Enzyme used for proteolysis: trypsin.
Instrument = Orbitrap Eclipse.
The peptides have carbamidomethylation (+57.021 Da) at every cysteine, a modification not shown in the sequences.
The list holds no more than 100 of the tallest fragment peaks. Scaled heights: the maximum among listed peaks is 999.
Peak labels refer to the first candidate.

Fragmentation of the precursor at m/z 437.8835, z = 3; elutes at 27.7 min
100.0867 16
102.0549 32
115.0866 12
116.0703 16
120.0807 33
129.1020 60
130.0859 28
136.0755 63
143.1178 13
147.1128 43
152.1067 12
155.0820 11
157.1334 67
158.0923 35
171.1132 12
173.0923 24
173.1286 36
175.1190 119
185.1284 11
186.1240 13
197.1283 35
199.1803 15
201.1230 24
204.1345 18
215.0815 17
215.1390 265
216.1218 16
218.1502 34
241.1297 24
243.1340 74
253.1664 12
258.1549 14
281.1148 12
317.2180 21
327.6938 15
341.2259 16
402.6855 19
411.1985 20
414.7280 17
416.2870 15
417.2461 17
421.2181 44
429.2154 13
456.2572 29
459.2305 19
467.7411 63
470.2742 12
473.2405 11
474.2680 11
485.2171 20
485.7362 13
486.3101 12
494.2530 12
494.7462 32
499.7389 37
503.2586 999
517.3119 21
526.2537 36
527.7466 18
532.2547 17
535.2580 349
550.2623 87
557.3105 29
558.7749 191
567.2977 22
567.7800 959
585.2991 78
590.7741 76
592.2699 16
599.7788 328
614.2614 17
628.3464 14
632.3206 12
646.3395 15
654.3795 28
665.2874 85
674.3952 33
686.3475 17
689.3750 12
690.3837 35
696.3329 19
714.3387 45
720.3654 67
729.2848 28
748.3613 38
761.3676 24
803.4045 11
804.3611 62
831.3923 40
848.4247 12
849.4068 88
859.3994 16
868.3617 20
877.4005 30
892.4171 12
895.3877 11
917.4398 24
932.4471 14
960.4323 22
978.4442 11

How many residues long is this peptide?
Number of residues: 10.

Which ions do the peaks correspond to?
y1 +R at 175.1190, y3 +YM(ox) at 485.2171, y4 +E at 614.2614, y5 +D at 729.2848, y7 2+ +LR at 499.7389, y8 2+ +A at 535.2580, y9 2+ +E at 599.7788, b2 +LE at 243.1340, y1-NH3 at 158.0923, y2-CH4SO at 258.1549, y3-CH4SO at 421.2181, y4-CH4SO at 550.2623, y5-CH4SO at 665.2874, y6-NH3 at 868.3617, y7-CH4SO 2+ at 467.7411, y8-CH4SO 2+ at 503.2586, y8-H2O 2+ at 526.2537, y9-CH4SO 2+ at 567.7800, y9-H2O 2+ at 590.7741, a2 at 215.1390, int. ALRD at 456.2572, int. EALR at 470.2742, imm. E at 102.0549, imm. Y at 136.0755

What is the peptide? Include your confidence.
LEALRDEYM(ox)R (confident, 99%)